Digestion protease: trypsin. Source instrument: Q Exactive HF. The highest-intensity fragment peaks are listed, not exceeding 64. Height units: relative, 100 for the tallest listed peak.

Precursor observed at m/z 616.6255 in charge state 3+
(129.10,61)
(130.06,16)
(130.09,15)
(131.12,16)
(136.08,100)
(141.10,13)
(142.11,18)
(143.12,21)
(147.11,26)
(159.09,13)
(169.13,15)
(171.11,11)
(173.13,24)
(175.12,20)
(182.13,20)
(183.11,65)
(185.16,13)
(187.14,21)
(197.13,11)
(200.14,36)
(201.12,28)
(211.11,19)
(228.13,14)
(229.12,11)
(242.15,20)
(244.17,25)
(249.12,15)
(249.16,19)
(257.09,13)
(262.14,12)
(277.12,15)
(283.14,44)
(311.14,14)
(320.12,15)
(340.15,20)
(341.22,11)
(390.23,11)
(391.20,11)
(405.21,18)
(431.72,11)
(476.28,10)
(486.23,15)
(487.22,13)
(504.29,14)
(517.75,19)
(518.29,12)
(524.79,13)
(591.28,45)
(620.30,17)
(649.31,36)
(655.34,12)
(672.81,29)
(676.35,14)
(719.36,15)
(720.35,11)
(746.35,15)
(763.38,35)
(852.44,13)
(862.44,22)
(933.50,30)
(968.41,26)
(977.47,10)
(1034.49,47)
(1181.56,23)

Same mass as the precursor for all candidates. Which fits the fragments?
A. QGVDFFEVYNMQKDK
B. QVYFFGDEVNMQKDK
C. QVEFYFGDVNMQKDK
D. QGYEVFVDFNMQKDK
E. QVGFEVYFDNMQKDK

C. Matched ions (b and y): 5 for A, 9 for B, 15 for C, 5 for D and 6 for E.

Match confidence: firm
Fragment annotation: [(147.11, "y1"), (262.14, "y2"), (390.23, "y3"), (518.29, "y4"), (763.38, "y6"), (862.44, "y7"), (431.72, "y7^2"), (977.47, "y8"), (1034.49, "y9"), (517.75, "y9^2"), (1181.56, "y10"), (591.28, "y10^2"), (672.81, "y11^2"), (746.35, "y12^2"), (228.13, "b2"), (129.10, "y1-H2O"), (130.09, "y1-NH3"), (211.11, "b2-NH3"), (340.15, "b3-NH3"), (486.23, "b4-H2O"), (487.22, "b4-NH3"), (968.41, "b8-H2O"), (200.14, "a2"), (201.12, "int(VE-CO)"), (229.12, "int(VE)"), (249.12, "int(EF-CO)"), (277.12, "int(EF)"), (283.14, "int(FY-CO)"), (311.14, "int(FY)"), (320.12, "int(FGD)"), (136.08, "Y immonium")]